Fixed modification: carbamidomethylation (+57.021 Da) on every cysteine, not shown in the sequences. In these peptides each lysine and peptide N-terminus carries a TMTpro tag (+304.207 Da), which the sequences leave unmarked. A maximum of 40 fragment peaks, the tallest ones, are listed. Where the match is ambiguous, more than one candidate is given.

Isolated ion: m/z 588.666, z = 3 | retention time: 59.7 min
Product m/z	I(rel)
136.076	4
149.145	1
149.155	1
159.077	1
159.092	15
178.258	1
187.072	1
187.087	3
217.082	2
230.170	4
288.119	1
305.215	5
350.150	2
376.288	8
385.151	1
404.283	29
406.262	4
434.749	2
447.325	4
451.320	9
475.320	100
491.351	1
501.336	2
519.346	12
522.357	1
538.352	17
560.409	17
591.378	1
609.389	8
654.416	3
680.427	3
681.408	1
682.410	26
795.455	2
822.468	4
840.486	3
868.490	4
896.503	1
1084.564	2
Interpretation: TIYWTDAASK
Conf.: very high
Close rivals: -
Modified residues: only the fixed ones
From protein: Very low-density lipoprotein receptor (Vldlr, P98156)
Taxon: Mus musculus
Observed mass: 1762.976 Da
Residues whose order the peaks leave open: none
Peak annotations: 451.320 is y1; 538.352 is y2; 609.389 is y3; 680.427 is y4; 795.455 is y5; 896.503 is y6; 406.262 is b1; 519.346 is b2; 682.410 is b3; 868.490 is b4; 1084.564 is b6; 591.378 is y3-H2O; 501.336 is b2-H2O; 491.351 is a2; 654.416 is a3; 288.119 is internal TDA; 136.076 is imm(Y); 159.092 is imm(W); 305.215 is cleaved tag

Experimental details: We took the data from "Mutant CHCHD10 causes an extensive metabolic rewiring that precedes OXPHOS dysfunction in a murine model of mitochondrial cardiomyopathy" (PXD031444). The biological material was derived from Mus musculus. Digestion: trypsin. The instrument was Orbitrap Fusion Lumos, and the fragmentation method was HCD.